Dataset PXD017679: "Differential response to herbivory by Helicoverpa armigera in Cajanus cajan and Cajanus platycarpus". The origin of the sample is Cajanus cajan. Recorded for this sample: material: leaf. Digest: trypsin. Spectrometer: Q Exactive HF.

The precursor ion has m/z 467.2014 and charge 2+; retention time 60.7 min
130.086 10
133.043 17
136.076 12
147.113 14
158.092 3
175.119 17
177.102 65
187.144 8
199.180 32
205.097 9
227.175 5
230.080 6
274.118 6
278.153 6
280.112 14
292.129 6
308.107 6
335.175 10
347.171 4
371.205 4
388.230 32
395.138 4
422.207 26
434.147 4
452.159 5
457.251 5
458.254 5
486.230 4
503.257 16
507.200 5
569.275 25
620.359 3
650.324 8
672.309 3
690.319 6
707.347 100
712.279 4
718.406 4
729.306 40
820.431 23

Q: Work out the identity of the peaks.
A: y1 +K = 147.113, y2 +M = 278.153, y3 +G = 335.175, y4 +S = 422.207, y5 +F = 569.275, y6 +C[+57.0215] = 729.306, b2 +GF = 205.097, y1-NH3 = 130.086, y6-NH3 = 712.279, a2 = 177.102, int. FSG-H2O = 274.118, int. FSG = 292.129, int. C[+57.0215]FS = 395.138, int. C[+57.0215]FSG = 452.159, immonium C(cam) = 133.043

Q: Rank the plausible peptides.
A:
#1 GFC[+57.0215]FSGMK | 99%
Probably co-isolated: IIGFDNVR (2+, m/z 467.26): y1 = 175.119, b2 = 227.175, y3 = 388.230, y4 = 503.257, y5 = 650.324, y6 = 707.347, y7 = 820.431